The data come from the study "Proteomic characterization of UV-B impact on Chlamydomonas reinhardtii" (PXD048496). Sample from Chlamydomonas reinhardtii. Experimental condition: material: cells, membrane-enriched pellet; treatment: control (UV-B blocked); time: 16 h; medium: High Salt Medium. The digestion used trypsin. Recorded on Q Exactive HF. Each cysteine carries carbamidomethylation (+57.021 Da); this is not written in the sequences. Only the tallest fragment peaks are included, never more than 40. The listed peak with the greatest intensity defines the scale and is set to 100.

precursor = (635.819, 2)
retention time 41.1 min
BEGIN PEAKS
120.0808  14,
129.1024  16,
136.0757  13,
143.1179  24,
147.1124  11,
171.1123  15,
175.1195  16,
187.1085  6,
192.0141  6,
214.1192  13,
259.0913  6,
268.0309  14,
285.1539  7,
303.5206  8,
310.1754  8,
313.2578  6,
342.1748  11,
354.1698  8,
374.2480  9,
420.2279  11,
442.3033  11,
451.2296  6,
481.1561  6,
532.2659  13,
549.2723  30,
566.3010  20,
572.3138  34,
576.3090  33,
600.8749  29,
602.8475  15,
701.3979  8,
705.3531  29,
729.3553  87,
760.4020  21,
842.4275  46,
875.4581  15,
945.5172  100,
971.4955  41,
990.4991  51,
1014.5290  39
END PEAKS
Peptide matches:
1. GLEELYQQYK (prob. 99%)
Modified residues: none | Explained intensity: 40% | Bond coverage: 7 of 9 | Organism: Chlamydomonas reinhardtii | Measured neutral mass: 1269.623 Da | Residues whose order the peaks leave open: G1-L2
Annotated peaks: 147.1124 -> y1, 310.1754 -> y2, 566.3010 -> y4, 729.3553 -> y5, 842.4275 -> y6, 971.4955 -> y7, 171.1123 -> b2, 705.3531 -> b6, 129.1024 -> y1-H2O, 549.2723 -> y4-NH3, 143.1179 -> a2, 136.0757 -> imm Y